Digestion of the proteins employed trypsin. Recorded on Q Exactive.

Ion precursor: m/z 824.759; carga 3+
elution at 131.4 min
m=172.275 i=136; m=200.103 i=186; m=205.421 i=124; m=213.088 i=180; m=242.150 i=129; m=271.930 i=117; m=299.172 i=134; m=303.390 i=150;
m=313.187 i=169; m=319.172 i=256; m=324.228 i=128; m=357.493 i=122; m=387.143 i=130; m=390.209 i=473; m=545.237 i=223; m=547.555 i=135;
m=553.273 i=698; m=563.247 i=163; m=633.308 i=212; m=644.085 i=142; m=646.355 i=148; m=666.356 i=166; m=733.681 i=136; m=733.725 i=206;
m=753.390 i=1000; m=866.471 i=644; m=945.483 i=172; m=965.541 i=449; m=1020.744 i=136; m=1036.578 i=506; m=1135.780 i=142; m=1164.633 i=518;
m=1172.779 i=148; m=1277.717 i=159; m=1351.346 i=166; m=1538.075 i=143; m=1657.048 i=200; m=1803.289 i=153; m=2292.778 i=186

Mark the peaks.
319.17	y3+
390.21	y4+
553.27	y5+
666.36	y6+
753.39	y7+
866.47	y8+
965.54	y9+
1036.58	y10+
1164.63	y11+
1277.72	y12+
563.25	b5+
213.09	b2-H2O+
545.24	b5-H2O+
200.10	int. QA
242.15	int. IQ
299.17	int. QAV
313.19	int. AIQ
633.31	int. PAMYVA

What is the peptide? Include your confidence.
ETFNAPAMYVAIQAVLSLYASGR [high]

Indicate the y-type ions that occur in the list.
y3, y4, y5, y6, y7, y8, y9, y10, y11 and y12.

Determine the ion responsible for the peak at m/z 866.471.
The peak at m/z 866.471 is assigned to y8+, which represents the last 8 residues (LSLYASGR), charge 1+.

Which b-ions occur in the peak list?
b5.